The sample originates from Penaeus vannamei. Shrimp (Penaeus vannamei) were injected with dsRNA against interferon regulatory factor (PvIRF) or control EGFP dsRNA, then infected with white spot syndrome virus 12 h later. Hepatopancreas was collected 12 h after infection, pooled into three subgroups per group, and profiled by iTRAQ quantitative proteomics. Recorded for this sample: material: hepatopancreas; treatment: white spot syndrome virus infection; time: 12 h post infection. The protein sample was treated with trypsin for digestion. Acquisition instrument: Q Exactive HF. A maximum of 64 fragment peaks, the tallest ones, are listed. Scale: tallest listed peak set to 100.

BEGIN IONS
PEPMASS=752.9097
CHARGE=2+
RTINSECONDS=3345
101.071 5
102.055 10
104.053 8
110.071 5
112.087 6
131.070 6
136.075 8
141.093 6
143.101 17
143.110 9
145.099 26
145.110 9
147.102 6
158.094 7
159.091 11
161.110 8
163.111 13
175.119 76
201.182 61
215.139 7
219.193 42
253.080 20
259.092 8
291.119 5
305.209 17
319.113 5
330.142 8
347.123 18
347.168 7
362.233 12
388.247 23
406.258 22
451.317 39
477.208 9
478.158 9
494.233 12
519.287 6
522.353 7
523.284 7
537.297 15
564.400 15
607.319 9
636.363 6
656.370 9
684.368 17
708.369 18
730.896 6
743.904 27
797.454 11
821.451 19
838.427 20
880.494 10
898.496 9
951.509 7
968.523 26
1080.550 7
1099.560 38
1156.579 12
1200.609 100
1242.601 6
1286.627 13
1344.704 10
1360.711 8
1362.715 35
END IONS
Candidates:
* (itraq8)-TMFLTLFGDR: secure, 99%
Modifications: an iTRAQ 8-plex tag on the N-terminus; Calculated mass: 1503.8062 Da; Precursor error: -0.9 ppm; Explained intensity: 36%; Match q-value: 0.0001; Source protein: Putative myosin regulatory light chain 2 smooth muscle (C7M84_016912, A0A423SLL0); Observed mass: 1503.805 Da; Order taken from the database: G8-D9
Annotation: 175.119 = y1, 347.168 = y3, 494.233 = y4, 607.319 = y5, 708.369 = y6, 821.451 = y7, 968.523 = y8, 1099.560 = y9, 406.258 = b1, 537.297 = b2, 684.368 = b3, 797.454 = b4, 898.496 = b5, 158.094 = y1-NH3, 330.142 = y3-NH3, 477.208 = y4-NH3, 519.287 = b2-H2O, 880.494 = b5-H2O, 656.370 = a3, 743.904 = prec-H2O(2+), 104.053 = imm. M, 112.087 = imm. R-NH3